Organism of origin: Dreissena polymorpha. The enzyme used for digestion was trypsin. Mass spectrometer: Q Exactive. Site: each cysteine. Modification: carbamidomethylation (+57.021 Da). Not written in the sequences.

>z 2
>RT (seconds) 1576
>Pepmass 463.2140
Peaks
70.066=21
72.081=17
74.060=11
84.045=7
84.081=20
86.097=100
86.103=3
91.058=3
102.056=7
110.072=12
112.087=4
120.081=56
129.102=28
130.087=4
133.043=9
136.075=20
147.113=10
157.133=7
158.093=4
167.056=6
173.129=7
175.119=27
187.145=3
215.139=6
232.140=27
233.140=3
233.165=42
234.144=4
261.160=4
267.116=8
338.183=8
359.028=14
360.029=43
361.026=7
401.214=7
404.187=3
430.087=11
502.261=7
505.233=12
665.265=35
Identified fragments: Imm-T at 74.060; Imm-L/I at 86.097; Imm-R-NH3 at 112.087; Imm-F at 120.081; Imm-C(cam) at 133.043; y1-NH3 at 158.093; y1 at 175.119; y2 at 232.140; a2 at 233.165; b2 at 261.160; y4 at 404.187; y5 at 505.233; y6 at 665.265
Likeliest peptide: FICTGDGR - secure, 98%
Molecular formula: C38H60N12O13S
Calculated monoisotopic mass: 924.4124 Da
Precursor error: +1.2 ppm
Bond coverage: 5 of 7
Protein's organism: Dreissena polymorpha
Precursor neutral mass: 924.413 Da